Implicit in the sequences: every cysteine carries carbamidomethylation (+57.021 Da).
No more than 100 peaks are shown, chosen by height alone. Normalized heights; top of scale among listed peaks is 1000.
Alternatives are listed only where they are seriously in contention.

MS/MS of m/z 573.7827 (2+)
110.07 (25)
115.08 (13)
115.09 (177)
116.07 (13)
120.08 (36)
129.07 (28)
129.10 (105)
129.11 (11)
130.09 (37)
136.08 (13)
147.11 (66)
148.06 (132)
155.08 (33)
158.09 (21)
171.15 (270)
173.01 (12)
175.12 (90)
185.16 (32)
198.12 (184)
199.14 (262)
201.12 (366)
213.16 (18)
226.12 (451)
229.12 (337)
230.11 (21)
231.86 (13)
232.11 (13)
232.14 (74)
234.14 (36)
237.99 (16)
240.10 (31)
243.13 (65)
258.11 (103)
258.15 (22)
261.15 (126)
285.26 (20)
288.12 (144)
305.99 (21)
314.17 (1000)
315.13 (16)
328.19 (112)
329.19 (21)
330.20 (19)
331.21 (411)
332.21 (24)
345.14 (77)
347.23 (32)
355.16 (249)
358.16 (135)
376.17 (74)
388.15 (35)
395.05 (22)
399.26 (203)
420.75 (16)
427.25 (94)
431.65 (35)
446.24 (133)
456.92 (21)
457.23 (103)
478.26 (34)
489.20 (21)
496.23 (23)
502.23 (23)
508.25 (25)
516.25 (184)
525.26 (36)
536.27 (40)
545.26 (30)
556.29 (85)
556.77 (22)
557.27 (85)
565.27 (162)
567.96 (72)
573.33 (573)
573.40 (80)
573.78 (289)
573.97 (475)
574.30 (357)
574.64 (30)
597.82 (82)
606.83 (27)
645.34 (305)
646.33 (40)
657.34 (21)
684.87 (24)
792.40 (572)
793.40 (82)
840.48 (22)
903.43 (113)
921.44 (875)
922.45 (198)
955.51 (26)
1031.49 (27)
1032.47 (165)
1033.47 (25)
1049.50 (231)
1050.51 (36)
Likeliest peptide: PQEFAQDVGR
Conf.: 99%
Chemical formula: C49H75N15O17 | Calculated mass: 1145.5465 Da | Precursor mass error: +3.8 ppm | Share of listed intensity explained: 45% | Backbone bonds with an ion: 8 of 9 | Taxon: Homo sapiens | Residues whose order the peaks leave open: A5-Q6
Peak identities: y8+ = 921.44; y7+ = 792.40; b2+ = 226.12; y3+ = 331.21; y6+ = 645.34; parent++ = 573.78; b3+ = 355.16; y9+ = 1049.50; y8+ 13C = 922.45; a2+ = 198.12; y9-H2O++ = 516.25; y9-NH3+ = 1032.47; parent-NH3++ = 565.27; y4+ = 446.24; y8-H2O+ = 903.43; internal-QE = 258.11; y1+ = 175.12; y5-NH3+ = 557.27; y7+ 13C = 793.40; y2+ = 232.14; y6+ 13C = 646.33; immonium F = 120.08; y9+ 13C = 1050.51; internal-QE-H2O = 240.10; y9-H2O+ = 1031.49; y9-NH3+ 13C = 1033.47; y3+ 13C = 332.21; b4+ = 502.23; y1-NH3+ = 158.09; internal-QE-CO = 230.11; internal-AQD = 315.13

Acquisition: In terms of species, the sample is from Homo sapiens. Fragmentation was carried out by HCD.